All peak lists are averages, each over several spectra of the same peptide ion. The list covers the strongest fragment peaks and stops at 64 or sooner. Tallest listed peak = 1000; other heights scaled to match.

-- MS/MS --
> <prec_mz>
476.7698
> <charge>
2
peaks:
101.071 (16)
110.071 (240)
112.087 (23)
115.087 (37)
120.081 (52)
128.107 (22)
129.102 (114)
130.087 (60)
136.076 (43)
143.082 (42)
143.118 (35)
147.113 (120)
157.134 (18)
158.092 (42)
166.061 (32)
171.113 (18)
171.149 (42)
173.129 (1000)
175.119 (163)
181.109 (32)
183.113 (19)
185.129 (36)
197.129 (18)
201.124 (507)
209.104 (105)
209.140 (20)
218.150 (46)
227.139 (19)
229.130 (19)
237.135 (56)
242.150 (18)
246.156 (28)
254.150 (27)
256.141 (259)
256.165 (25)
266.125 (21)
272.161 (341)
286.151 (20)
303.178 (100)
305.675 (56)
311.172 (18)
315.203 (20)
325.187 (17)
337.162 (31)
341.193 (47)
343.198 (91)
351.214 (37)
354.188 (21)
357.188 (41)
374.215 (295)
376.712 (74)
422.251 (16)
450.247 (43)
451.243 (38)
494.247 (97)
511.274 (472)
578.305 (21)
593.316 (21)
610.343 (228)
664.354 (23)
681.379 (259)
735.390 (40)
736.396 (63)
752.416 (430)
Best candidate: SLAAVHAGAR - 99%
Modified residues: none
Calculated mass: 951.5250 Da
Intensity explained: 87%
Bonds covered: 8 of 9
Protein match: 2-isopropylmalate synthase (leuA, P09151)
Residues whose order the peaks leave open: S1-L2
Assigned peaks:
  175.12 y1 +R
  246.16 y2 +A
  303.18 y3 +G
  374.22 y4 +A
  511.27 y5 +H
  256.14 y5++
  610.34 y6 +V
  305.68 y6++
  681.38 y7 +A
  341.19 y7++
  752.42 y8 +A
  376.71 y8++
  201.12 b2 +SL
  272.16 b3 +A
  343.20 b4 +A
  158.09 y1-NH3
  229.13 y2-NH3
  286.15 y3-NH3
  357.19 y4-NH3
  494.25 y5-NH3
  593.32 y6-NH3
  664.35 y7-NH3
  735.39 y8-NH3
  183.11 b2-H2O
  254.15 b3-H2O
  325.19 b4-H2O
  173.13 a2
  315.20 a4
  115.09 AA-CO internal
  143.08 AA internal
  143.12 AV-CO internal
  157.13 LA-CO internal
  171.11 AV internal
  181.11 HA-CO internal
  185.13 LA internal
  209.10 HA internal
  209.14 VH-CO internal
  237.14 VH internal
  242.15 AAV internal
  256.17 LAA internal
  266.13 HAG internal
  337.16 HAGA internal
  110.07 immonium H
  112.09 immonium R-NH3

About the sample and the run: In terms of species, the sample is from Escherichia coli. Note that fragmentation was by HCD.